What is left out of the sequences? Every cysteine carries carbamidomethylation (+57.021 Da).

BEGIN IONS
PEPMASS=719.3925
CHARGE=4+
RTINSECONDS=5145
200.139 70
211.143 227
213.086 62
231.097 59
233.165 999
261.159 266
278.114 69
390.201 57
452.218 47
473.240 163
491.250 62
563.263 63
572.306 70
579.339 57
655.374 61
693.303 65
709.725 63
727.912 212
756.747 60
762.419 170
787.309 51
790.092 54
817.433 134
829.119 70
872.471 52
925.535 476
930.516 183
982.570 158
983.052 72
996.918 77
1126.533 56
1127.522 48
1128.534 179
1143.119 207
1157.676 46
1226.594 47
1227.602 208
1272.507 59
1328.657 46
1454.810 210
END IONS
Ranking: {"FIETVGTYNPVAKPAEVKIDEELALK": "very likely, 90%"}
Mods: none; Calculated mass: 2873.5426 Da; Explained intensity: 75%; Source protein: Small ribosomal subunit protein bS16 (rpsP, P21474); Neutral mass: 2873.541 Da
Labelled peaks: 817.433 y(7); 930.516 y(8); 1157.676 y(10); 579.339 y(10)++; 1454.810 y(13); 727.912 y(13)++; 925.535 y(17)++; 982.570 y(18)++; 655.374 y(18)+++; 709.725 y(19)+++; 1143.119 y(21)++; 762.419 y(21)+++; 829.119 y(23)+++; 261.159 b(2); 390.201 b(3); 491.250 b(4); 872.471 b(24)+++; 473.240 b(4)-H2O; 572.306 b(5)-H2O; 233.165 a(2); 200.139 internal AK; 213.086 internal ET-H2O; 231.097 internal ET; 278.114 internal YN

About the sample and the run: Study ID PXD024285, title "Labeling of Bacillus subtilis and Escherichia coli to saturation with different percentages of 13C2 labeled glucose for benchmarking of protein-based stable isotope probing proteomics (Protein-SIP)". The study's record names Escherichia coli and Bacillus subtilis subsp. subtilis 6051-HGW. The sample: strain: ATCC 6051; material: cells; medium: Bacillus minimal medium with glucose; treatment: glucose-2-13C labeling; dose: 0% 13C2 glucose (natural abundance). Protease used: trypsin. Fragmentation was carried out by HCD, with Q Exactive Plus as the instrument.